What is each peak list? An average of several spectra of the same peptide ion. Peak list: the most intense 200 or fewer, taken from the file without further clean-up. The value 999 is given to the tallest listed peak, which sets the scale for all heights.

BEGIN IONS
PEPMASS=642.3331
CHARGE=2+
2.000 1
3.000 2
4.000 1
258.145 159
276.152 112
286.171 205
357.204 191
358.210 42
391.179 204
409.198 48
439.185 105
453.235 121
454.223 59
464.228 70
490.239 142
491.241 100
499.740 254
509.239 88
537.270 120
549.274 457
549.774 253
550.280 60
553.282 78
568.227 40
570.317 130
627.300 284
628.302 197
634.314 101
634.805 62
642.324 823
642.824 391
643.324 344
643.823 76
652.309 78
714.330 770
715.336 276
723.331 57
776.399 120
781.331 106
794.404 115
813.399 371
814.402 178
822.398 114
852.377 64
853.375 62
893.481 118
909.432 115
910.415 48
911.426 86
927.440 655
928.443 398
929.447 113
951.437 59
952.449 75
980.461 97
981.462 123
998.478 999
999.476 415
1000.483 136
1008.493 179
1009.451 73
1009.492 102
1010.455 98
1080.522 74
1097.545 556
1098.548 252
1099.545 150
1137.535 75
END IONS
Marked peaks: 998.478 y(9), 642.324 precursor++, 714.330 y(6), 927.440 y(8), 1097.545 y(10), 549.274 y(10)++, 999.476 y(9) M+1, 928.443 y(8) M+1, 642.824 precursor++ M+1, 813.399 y(7), 643.324 precursor++ M+2, 627.300 y(5), 715.336 y(6) M+1, 499.740 y(9)++, 549.774 y(10)++ M+1, 1098.548 y(10) M+1, 286.171 b(3), 391.179 y(3), 628.302 y(5) M+1, 357.204 b(4), 1008.493 b(10), 814.402 y(7) M+1, 258.145 y(2)-H2O, 1099.545 y(10) M+2, 490.239 y(4), 1000.483 y(9) M+2, 570.317 b(6), 981.462 y(9)-NH3, 453.235 b(5)-H2O, 776.399 b(8)-H2O, 893.481 b(9), 794.404 b(8), 909.432 y(8)-H2O, 929.447 y(8) M+2, 276.152 y(2), 439.185 internal-SHVD, 1009.492 b(10) M+1, 980.461 y(9)-H2O, 553.282 b(6)-NH3, 643.823 precursor++ M+3, 1137.535 b(11), 1080.522 y(10)-NH3, 464.228 y(8)++, 550.280 y(10)++ M+2, 454.223 b(5)-NH3, 910.415 y(8)-NH3, 358.210 b(4) M+1
Hits:
- SVVANVSHVDEK (prob. 99%)
Mods: none | Molecular formula: C54H90N16O20 | Share of listed intensity explained: 89%

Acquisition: The sample derives from Zea mays. The fragmentation method was CID.